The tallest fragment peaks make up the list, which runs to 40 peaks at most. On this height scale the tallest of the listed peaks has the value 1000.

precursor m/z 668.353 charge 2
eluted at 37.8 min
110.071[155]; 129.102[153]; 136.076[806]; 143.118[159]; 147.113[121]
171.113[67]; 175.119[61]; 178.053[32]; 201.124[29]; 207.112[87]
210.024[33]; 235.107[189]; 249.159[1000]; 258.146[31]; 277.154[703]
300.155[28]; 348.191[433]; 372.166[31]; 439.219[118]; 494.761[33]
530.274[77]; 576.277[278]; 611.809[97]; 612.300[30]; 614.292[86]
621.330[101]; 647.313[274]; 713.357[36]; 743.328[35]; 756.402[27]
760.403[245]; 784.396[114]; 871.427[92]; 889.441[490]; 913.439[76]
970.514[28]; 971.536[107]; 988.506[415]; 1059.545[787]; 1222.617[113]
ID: LYAVELAHYEK
Est. probability: 0.99
Theoretical neutral mass: 1334.6871 Da
Protein's organism: Amycolatopsis mediterranei
Observed mass: 1334.691 Da
Stretches of unproven order: Y9-E10
Assigned peaks: 110.07 = Imm-H; 129.10 = y1-H2O; 136.08 = Imm-Y; 143.12 = internal AV-CO; 147.11 = y1; 171.11 = internal AV; 207.11 = internal YA-CO; 235.11 = internal YA; 249.16 = a2; 258.15 = y2-H2O; 277.15 = b2; 300.16 = internal AVE; 348.19 = b3; 372.17 = internal AHY; 439.22 = y3; 494.76 = y8^2; 530.27 = y9^2; 576.28 = y4; 611.81 = y10^2; 647.31 = y5; 760.40 = y6; 871.43 = y7-H2O; 889.44 = y7; 988.51 = y8; 1059.55 = y9; 1222.62 = y10

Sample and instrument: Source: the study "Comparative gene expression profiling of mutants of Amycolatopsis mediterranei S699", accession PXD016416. Sampled organism(s): Amycolatopsis mediterranei S699. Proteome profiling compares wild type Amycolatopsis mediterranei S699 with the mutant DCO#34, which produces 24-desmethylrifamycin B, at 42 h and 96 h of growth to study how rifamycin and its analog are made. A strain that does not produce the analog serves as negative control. Sample details: material: cells. Digestion was done with trypsin. These spectra were measured on Q Exactive.